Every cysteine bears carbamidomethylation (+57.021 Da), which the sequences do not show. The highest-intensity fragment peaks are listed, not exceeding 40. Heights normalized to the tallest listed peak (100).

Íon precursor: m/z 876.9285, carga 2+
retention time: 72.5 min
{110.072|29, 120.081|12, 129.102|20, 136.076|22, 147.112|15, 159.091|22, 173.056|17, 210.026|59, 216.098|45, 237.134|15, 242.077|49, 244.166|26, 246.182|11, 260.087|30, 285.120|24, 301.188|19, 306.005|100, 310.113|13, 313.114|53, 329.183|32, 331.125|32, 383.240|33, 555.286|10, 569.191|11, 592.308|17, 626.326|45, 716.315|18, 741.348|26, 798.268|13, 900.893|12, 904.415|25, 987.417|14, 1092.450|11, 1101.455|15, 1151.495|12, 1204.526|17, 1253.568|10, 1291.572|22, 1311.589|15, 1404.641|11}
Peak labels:
- y1, 147.112
- y2, 244.166
- y3, 301.188
- y11, 1311.589
- b2, 216.098
- b3, 329.183
- b10, 1253.568
- y1-H2O, 129.102
- immonium F, 120.081
- immonium Y, 136.076
Suggested sequence: SQLIFYDRDDQAGPK
Estimated confidence: 99%
Molecular formula: C77H117N21O26 | Calculated monoisotopic mass: 1751.8479 Da | Bonds covered: 7 of 14 | From protein: CYTH domain-containing protein (DPMN_018344, A0A9D4ND13) | Residues: 56-70 | Neutral mass: 1751.842 Da | Order taken from the database: S1-Q2, F5-D10, Q11-A12
Probably co-isolated: GDSAVNDGDSGHDLSGGWYDAGDHVK/3 at m/z 877.70, with b2 173.056, y2 246.182, b3 260.087, b4 331.125, y3 383.240, y5 555.286, y6 626.326, y7 741.348, y8 904.415, y12 1291.572

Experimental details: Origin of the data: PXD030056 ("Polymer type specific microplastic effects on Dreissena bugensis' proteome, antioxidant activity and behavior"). Sample species: Dreissena rostriformis bugensis. Quagga mussels (Dreissena bugensis) were exposed for nine days to microplastic particles of polyamide, polyethylene terephthalate, polystyrene or polylactic acid, or to ground mussel shell as a natural particle control. Behaviour, antioxidant enzyme activity and the digestive gland proteome were compared between exposure groups. Recorded for this sample: material: digestive gland. The protein sample was treated with trypsin for digestion. Instrument used: Q Exactive HF-X.